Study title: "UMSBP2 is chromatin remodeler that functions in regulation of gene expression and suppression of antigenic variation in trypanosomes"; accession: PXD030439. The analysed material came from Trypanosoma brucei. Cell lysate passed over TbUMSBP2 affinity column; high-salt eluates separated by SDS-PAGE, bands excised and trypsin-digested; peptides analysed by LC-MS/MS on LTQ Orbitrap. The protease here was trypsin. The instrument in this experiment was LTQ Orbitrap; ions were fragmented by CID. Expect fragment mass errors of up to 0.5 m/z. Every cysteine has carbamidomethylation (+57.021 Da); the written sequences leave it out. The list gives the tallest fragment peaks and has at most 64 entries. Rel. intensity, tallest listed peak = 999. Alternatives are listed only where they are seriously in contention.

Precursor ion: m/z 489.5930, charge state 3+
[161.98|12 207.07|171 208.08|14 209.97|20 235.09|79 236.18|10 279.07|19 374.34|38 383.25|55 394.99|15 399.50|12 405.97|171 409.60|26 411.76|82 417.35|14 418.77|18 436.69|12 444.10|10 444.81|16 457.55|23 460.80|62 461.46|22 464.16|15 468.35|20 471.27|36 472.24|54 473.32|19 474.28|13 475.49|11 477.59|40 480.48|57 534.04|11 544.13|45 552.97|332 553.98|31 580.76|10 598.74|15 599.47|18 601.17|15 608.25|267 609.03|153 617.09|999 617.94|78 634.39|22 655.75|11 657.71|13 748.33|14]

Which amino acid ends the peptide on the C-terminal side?
R, arginine.

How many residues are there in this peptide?
Its length is 13 residues.

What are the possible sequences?
SFQESASIKDAKR (confidence 0.95)

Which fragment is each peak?
a2 = 207.07, b2 = 235.09, y3 = 374.34, y11-H2O(3+) or y11-NH3(3+) = 405.97, y11(3+) = 411.76, y12(3+) = 460.80, y4-H2O = 471.27, y4-NH3 = 472.24, y4-NH3 13C = 473.32, y10(2+) = 552.97, y11-H2O(2+) or y11-NH3(2+) = 608.25, y11(2+) = 617.09

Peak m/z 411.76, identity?
That peak, m/z 411.76, is y11(3+): the last 11 residues (QESASIKDAKR), charge 3+.

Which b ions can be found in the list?
b2.

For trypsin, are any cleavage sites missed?
2 missed: after K9 and K12.

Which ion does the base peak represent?
The peak at m/z 617.09 is assigned to y11(2+), which represents the last 11 residues (QESASIKDAKR), charge 2+.